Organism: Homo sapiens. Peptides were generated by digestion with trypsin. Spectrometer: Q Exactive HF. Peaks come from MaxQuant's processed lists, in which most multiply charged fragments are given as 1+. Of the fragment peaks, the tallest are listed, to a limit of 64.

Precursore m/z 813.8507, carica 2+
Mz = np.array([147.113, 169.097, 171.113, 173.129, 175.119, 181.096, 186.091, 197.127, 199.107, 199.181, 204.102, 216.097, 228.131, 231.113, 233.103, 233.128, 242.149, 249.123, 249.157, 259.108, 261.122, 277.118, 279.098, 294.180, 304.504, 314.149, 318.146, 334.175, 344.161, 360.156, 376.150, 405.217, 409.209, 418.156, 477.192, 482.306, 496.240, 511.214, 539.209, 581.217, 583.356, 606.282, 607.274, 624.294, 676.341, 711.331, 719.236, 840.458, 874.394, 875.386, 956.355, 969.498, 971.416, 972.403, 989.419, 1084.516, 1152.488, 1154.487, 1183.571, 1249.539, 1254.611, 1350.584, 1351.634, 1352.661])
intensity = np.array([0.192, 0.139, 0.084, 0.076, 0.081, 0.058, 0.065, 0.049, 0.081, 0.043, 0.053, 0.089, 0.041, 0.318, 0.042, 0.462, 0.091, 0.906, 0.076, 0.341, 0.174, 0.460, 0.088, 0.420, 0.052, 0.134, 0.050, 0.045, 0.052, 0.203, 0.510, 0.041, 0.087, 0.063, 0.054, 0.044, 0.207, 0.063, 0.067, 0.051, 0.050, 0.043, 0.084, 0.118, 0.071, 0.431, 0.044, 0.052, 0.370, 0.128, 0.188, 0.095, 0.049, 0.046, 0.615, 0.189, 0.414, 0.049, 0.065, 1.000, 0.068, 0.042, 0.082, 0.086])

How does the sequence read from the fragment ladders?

For the precursor at m/z 813.8507 in charge state 2+, the neutral mass is 1625.687 Da.

Reading the y ions from the C-terminus, with water plus a proton (19.018) as the start:
y1 147.113: +128.095 = K
y2 294.180: +147.067 = F
y3 409.209: +115.029 = D
y4 496.240: +87.031 = S
y5 624.294: +128.054 = Q
y6 711.331: +87.037 = S
y7 874.394: +163.063 = Y
y8 989.419: +115.025 = D
y9 1152.488: +163.069 = Y
y10 1249.539: +97.051 = P
y11 1350.584: +101.045 = T
Step from the last y ion to MH+: 276.11 = a mass that would fit E + F

Result: [276.11 Da]TPYDYSQSDFK, incomplete where a mass is shown.

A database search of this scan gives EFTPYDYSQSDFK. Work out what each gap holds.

276.11 Da is EF, whose residues add up to 276.111.
Calculated mass 1625.689 Da; observed 1625.687 Da.

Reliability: 99%
Matched peaks:
147.113 → y1
294.180 → y2
409.209 → y3
496.240 → y4
624.294 → y5
711.331 → y6
874.394 → y7
989.419 → y8
1152.488 → y9
1249.539 → y10
1350.584 → y11
277.118 → b2
606.282 → y5-H2O
607.274 → y5-NH3
971.416 → y8-H2O
972.403 → y8-NH3
259.108 → b2-H2O
360.156 → b3-H2O
249.123 → a2
171.113 → int TP-CO
181.096 → int TP-H2O
199.107 → int TP
216.097 → int SQ
233.128 → int PY-CO
261.122 → int PY
279.098 → int YD
376.150 → int PYD
418.156 → int SQSD